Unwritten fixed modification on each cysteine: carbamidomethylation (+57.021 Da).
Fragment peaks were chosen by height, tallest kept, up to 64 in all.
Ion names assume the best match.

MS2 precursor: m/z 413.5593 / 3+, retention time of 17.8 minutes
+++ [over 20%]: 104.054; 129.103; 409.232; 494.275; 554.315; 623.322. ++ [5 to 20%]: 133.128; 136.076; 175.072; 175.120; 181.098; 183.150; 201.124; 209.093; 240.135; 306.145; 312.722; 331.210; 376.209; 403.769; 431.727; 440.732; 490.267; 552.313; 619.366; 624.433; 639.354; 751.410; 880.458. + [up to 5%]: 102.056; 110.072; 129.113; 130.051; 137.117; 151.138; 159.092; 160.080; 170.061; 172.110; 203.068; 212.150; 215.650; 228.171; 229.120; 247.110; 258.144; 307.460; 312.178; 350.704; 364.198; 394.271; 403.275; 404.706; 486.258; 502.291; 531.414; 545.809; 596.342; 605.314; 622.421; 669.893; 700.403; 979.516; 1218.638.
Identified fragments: y(1) (175.120), y(3) (331.210), y(4) (494.275), y(5) (623.322), y(6) (751.410), y(6)++ (376.209), y(7) (880.458), y(7)++ (440.732), y(8)++ (490.267), y(9)++ (554.315), y(5)-H2O (605.314), y(7)-H2O++ (431.727), b(6)-H2O++ (364.198), int(VEKE) (486.258), imm(E) (102.056), imm(M) (104.054), imm(R) (129.113), imm(Y) (136.076)
Candidate: MKVEKEYGVR
Chance of being right: 0.99
Lower-ranked matches: none close
Monoisotopic mass: 1237.6489 Da; Precursor mass error: +5.8 ppm; Share of listed intensity explained: 40%; Bond coverage: 8 of 9; Protein match: Dedicator of cytokinesis protein 2 (DOCK2, Q92608); Protein positions: 1611-1620; Protein's organism: Homo sapiens; Order taken from the database: G8-V9

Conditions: The sample was taken from Homo sapiens. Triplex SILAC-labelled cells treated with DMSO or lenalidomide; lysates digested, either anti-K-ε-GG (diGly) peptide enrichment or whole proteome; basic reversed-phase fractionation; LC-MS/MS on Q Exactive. Sample details: extract: whole proteome; method: triplex SILAC (light/medium/heavy), basic reversed-phase fractionation, Q Exactive; silac mix: light DMSO, medium lenalidomide 1 uM, heavy lenalidomide 10 uM; fraction: 14. Protease for the digest: trypsin. Peptide fragmentation: HCD.